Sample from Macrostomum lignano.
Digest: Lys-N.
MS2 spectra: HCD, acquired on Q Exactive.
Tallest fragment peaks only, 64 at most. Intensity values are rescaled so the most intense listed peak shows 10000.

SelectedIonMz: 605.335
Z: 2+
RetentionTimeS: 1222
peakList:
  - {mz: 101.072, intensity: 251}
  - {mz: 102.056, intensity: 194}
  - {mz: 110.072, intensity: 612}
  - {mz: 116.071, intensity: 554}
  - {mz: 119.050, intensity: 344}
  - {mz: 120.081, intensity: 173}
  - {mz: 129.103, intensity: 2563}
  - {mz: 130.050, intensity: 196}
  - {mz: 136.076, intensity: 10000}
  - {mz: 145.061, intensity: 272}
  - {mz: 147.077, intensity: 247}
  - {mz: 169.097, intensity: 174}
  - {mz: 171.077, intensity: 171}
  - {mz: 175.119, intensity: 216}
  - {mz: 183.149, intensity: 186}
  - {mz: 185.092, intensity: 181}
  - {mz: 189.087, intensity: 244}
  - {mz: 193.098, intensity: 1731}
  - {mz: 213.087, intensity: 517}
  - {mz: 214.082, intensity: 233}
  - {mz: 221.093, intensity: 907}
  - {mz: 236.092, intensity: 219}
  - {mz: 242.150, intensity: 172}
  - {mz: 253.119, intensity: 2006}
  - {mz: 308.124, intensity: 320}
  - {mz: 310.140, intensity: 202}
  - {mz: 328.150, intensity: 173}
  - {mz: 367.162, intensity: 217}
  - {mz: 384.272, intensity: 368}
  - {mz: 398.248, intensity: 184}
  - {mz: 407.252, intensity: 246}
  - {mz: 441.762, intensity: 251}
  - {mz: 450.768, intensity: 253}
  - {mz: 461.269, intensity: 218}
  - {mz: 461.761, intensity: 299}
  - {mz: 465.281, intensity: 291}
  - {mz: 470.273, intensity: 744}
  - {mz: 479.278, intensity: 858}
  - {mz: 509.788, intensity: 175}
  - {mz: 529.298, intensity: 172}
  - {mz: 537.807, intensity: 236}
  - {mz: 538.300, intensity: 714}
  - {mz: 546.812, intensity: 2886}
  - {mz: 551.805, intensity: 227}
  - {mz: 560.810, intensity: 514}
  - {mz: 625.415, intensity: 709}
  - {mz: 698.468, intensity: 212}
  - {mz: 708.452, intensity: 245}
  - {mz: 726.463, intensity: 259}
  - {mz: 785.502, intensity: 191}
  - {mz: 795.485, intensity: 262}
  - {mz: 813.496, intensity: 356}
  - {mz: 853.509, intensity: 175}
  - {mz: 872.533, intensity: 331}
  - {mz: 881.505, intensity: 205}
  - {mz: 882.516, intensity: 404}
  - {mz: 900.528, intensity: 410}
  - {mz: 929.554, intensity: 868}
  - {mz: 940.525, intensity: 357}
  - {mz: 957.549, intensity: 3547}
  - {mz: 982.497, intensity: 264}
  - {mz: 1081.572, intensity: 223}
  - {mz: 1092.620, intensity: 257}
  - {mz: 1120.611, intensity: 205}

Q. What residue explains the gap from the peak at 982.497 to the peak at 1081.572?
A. The gap comes to 99.075. The residue that fits is valine (V), residue mass 99.068.

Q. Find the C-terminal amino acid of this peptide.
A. A, alanine.

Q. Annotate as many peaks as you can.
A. 253.119 (y(2)) | 310.140 (y(3)) | 982.497 (y(9)) | 1081.572 (y(10)) | 384.272 (b(3)) | 625.415 (b(5)) | 726.463 (b(6)) | 813.496 (b(7)) | 407.252 (b(7)++) | 900.528 (b(8)) | 450.768 (b(8)++) | 957.549 (b(9)) | 479.278 (b(9)++) | 1120.611 (b(10)) | 560.810 (b(10)++) | 708.452 (b(6)-H2O) | 795.485 (b(7)-H2O) | 398.248 (b(7)-H2O++) | 882.516 (b(8)-H2O) | 441.762 (b(8)-H2O++) | 940.525 (b(9)-NH3) | 470.273 (b(9)-H2O++) | 551.805 (b(10)-H2O++) | 698.468 (a(6)) | 785.502 (a(7)) | 872.533 (a(8)) | 929.554 (a(9)) | 1092.620 (a(10)) | 145.061 (internal SG) | 171.077 (internal TS-H2O) | 189.087 (internal TS) | 193.098 (internal GY-CO) | 221.093 (internal GY) | 242.150 (internal IQ) | 308.124 (internal SGY) | 101.072 (imm(Q)) | 136.076 (imm(Y))

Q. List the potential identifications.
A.
#1 KVRIQTSSGYA, probability 0.99

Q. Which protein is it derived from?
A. Phosphate carrier protein, mitochondrial (A0A1I8IM90), residues 295 to 305; it is shared, with other genes numbering 3.

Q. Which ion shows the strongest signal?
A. m/z 136.076 = imm(Y); the immonium ion of tyrosine.

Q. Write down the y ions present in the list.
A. y2, y3, y9 and y10.

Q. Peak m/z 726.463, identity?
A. The signal at m/z 726.463 corresponds to b(6), namely the first 6 residues (KVRIQT), charge 1+.